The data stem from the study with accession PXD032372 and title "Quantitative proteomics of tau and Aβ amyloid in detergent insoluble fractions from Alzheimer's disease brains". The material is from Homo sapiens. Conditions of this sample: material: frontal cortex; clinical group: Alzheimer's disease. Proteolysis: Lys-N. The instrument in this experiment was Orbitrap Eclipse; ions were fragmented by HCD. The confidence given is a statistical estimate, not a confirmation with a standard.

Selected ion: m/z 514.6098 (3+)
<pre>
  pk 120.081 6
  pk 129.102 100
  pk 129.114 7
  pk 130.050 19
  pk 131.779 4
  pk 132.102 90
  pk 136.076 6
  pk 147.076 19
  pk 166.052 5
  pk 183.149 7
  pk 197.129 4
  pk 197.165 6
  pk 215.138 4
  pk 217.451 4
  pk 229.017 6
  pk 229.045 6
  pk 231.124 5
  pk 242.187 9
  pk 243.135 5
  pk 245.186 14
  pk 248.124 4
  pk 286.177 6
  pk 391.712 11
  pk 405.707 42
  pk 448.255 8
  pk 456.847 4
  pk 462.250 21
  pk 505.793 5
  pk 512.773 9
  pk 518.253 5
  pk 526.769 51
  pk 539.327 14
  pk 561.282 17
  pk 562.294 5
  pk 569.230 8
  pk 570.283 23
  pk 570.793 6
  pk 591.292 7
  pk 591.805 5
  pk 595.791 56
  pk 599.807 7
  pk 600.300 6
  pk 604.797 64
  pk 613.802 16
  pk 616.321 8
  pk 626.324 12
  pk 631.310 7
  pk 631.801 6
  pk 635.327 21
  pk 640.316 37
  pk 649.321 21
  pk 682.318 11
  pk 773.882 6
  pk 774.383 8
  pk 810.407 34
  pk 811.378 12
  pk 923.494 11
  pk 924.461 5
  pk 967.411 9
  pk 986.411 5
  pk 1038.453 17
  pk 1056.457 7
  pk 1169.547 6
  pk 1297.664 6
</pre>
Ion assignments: 132.10 (y1); 245.19 (y2); 600.30 (y12^2); 242.19 (b2); 616.32 (b6); 810.41 (b8); 405.71 (b8^2); 923.49 (b9); 462.25 (b9^2); 526.77 (b10^2); 570.28 (b11^2); 613.80 (b12^2); 649.32 (b13^2); 591.29 (y12-H2O^2); 518.25 (b10-NH3^2); 561.28 (b11-H2O^2); 604.80 (b12-H2O^2); 640.32 (b13-H2O^2); 197.13 (internal-IT-H2O); 215.14 (internal-IT); 243.14 (internal-IE)
Candidates, best first:
1. KITSADGHIESSALL	secure
PTMs: none
Elemental formula: C66H112N18O24
Calculated mass: 1540.8097 Da
Mass error: -1.4 ppm
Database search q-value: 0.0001
Protein: Oxidation resistance protein 1 (OXR1, Q8N573)
Location: 533-547
Protein's organism: Homo sapiens
Neutral mass: 1540.808 Da